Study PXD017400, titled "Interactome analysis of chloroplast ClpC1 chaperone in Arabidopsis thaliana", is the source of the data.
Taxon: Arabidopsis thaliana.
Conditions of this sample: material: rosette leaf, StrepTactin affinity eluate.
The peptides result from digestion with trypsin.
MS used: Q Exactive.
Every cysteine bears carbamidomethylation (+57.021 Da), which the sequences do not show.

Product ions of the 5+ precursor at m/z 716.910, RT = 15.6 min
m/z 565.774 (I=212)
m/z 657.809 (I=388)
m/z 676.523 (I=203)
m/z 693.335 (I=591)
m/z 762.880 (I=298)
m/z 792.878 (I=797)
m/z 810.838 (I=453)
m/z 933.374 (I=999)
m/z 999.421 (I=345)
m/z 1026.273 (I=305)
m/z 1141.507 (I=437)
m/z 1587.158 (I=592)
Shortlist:
#1 EKLPGHHDQSGQAQAMGGMGSGYDAGGYGGEHHEK (possible, 60%)
#2 anything else (possible, 40%)
Precursor neutral mass: 3579.514 Da
Interpreted peaks:
1141.507	y11
810.838	y16^2
933.374	y19^2
657.809	b12^2
693.335	b13^2
792.878	b15^2